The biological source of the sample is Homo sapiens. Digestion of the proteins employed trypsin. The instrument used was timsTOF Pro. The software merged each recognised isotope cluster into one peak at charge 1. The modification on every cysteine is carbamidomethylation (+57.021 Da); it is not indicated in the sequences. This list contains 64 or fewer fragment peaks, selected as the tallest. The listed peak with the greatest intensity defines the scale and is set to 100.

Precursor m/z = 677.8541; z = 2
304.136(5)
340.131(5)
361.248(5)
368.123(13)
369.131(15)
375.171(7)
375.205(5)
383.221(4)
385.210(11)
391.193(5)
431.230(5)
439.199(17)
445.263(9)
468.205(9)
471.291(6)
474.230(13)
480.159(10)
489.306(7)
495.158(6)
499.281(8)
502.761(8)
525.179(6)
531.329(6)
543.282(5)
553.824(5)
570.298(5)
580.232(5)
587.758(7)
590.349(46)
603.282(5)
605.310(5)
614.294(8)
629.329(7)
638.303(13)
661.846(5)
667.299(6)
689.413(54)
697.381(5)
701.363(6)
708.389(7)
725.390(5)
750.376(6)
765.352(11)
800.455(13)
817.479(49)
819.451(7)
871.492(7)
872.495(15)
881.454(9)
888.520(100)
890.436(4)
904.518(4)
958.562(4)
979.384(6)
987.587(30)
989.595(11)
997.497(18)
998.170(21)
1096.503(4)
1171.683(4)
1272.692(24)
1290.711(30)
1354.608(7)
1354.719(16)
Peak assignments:
mz,ion
361.248,y3 +TLK
489.306,y4 +Q
590.349,y5 +T
689.413,y6 +V
817.479,y7 +Q
888.520,y8 +A
987.587,y9 +V
368.123,b3 +YGM(ox)
765.352,b7
471.291,y4-H2O
800.455,y7-NH3
871.492,y8-NH3
701.363,b7-CH4SO
340.131,a3
304.136,GM(ox)V internal
375.171,GM(ox)VA internal
Best match: YGM(ox)VAQVTQTLK
Assignment confidence: secure
PTMs: oxidation on M3; Theoretical neutral mass: 1353.6962 Da; Matched intensity: 46%; Backbone bonds with an ion: 7 of 11; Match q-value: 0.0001; Protein: Apolipoprotein B-100 (APOB, P04114); Location: 276-287; Order taken from the database: Y1-M3, T10-K12